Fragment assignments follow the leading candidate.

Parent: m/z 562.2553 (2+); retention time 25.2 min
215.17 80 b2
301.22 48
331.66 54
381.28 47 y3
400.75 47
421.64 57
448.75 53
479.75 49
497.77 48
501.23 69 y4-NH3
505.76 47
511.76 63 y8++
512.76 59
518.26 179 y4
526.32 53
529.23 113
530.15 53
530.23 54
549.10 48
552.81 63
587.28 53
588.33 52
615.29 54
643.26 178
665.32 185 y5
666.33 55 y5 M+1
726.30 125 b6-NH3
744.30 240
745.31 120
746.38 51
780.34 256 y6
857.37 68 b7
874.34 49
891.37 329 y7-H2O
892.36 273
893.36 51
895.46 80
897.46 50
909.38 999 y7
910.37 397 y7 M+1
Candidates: {"TIEDFHNTF": 0.99}
Mods: none
Elemental formula: C51H70N12O17
Theoretical neutral mass: 1122.4982 Da
Precursor error: -1.9 ppm
Bonds covered: 7 of 8
Taxon: Homo sapiens
Residues whose order the peaks leave open: T8-F9

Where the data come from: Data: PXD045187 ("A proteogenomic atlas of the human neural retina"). The biological source of the sample is Homo sapiens. Sample details: material: neural retina; clinical group: healthy (no visual impairment). enzyme=chymotrypsin. Spectra from timsTOF Pro 2. Low-resolution MS/MS; allow 0.5 m/z on fragment masses.